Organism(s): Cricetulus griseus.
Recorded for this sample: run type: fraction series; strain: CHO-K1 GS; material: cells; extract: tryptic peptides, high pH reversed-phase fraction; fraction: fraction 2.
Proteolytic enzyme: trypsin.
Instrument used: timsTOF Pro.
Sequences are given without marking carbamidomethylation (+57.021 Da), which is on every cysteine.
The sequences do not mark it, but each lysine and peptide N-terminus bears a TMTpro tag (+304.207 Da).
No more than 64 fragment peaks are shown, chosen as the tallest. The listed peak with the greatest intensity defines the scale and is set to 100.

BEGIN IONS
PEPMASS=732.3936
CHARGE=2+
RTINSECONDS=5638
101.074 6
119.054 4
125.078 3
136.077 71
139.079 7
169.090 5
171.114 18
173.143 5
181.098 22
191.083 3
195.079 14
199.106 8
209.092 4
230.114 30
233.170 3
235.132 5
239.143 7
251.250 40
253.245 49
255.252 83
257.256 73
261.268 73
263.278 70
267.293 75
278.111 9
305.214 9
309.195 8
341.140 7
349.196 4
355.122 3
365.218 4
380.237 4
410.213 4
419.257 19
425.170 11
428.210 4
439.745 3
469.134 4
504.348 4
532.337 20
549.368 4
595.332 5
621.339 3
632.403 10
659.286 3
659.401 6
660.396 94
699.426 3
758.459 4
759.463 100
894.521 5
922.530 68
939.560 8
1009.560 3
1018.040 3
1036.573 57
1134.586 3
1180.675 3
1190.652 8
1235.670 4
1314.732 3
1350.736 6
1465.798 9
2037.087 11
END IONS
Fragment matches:
* 136.077 = immonium Y
* 230.114 = y2
* 305.214 = intact tag
* 419.257 = b1
* 428.210 = y4
* 504.348 = a2
* 532.337 = b2
* 632.403 = a3
* 660.396 = b3
* 759.463 = b4
* 922.530 = b5
* 1036.573 = b6
ID: NIQVYNPTPN (confidence 99%)
Modified residues: only the fixed ones
Monoisotopic mass: 1462.7741 Da
Precursor mass error: -1.0 ppm
Intensity explained: 40%
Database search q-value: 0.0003